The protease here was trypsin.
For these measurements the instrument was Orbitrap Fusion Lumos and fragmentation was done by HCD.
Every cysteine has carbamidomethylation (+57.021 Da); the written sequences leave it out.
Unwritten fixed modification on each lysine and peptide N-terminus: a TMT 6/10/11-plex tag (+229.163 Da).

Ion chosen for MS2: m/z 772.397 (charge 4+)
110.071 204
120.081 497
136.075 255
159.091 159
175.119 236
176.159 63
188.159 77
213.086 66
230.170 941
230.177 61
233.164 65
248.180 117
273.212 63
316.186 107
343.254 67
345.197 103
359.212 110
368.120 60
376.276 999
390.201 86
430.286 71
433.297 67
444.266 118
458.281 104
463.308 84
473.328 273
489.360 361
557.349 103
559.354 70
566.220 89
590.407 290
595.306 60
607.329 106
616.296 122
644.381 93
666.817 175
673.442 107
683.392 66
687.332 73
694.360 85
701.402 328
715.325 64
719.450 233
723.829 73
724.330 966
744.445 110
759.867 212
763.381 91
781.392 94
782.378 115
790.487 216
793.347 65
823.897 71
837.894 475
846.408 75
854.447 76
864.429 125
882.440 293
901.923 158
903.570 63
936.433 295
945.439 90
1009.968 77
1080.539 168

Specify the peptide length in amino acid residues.
Residues: 23.

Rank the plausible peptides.
DVYSSTPTHDDVQQSFFLAETLK
Probability correct: 99%

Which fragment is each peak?
- y1, 376.276
- y2, 489.360
- y3, 590.407
- y4, 719.450
- y5, 790.487
- y6, 903.570
- b1, 345.197
- b2, 444.266
- b3, 607.329
- b4, 694.360
- b5, 781.392
- b6, 882.440
- b8, 1080.539
- b10^2+, 666.817
- b11^2+, 724.330
- b13^2+, 837.894
- b14^2+, 901.923
- b15^2+, 945.439
- b5-18, 763.381
- b6-18, 864.429
- b11-18^2+, 715.325
- b15-18^2+, 936.433
- b16-18^2+, 1009.968
- a6, 854.447
- HDD internal, 368.120
- PTHDD internal, 566.220
- H immonium, 110.071
- F immonium, 120.081
- Y immonium, 136.075
- cleaved tag, 230.170

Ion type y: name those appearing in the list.
y1, y2, y3, y4, y5 and y6.

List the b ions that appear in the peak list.
b1, b2, b3, b4, b5, b6, b8, b10, b11, b13, b14 and b15.

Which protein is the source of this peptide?
alpha-1,2-Mannosidase (MAN1A2, A0A8D1EXE9), residues 612 to 634 (not unique: other genes encoding it, 3).

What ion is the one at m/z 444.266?
The ion at m/z 444.266 is b2, corresponding to the first 2 residues (DV), charge 1+.